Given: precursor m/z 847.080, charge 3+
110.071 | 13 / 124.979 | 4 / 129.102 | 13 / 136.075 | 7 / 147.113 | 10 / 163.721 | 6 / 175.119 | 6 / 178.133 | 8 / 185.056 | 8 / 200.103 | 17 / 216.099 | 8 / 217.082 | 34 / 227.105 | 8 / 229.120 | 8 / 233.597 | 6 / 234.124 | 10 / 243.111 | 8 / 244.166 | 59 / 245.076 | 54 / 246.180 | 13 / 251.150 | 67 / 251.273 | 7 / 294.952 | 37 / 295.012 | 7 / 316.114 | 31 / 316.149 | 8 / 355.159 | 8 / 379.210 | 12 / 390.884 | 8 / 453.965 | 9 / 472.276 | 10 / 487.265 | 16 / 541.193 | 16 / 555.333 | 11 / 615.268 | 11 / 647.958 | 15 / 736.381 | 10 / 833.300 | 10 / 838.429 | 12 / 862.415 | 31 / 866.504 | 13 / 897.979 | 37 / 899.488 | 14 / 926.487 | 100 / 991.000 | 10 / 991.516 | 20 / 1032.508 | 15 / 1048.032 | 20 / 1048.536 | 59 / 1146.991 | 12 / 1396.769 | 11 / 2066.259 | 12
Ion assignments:
y1 +K	147.113
y2 +P	244.166
y10++	555.333
y13 +SEA	1396.769
y17++	897.979
y18++ +G	926.487
y20++ +NE	1048.032
b2 +DE	245.076
b3 +A	316.114
y1-H2O	129.102
b5-NH3	541.193
a2	217.082
internal-AQ	200.103
internal-QN	243.111
internal-EGPA	355.159
y20++ M+1	1048.536
Putative IDs:
- DEAQNEGPATESEAPLKEDGLLPK via the M+1 peak (high, 90%)
Calculated monoisotopic mass: 2537.2133 Da | Intensity explained: 51% | Bond coverage: 9 of 23 | Source protein: Cell cycle and apoptosis regulator protein 2 (CCAR2, Q8N163) | Organism: Homo sapiens | Order taken from the database: D1-E2, N5-E6, P8-E11, S12-A14, P15-L22

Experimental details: Sample source (organism): Homo sapiens. The proteins underwent trypsin digestion. Fragmented by HCD.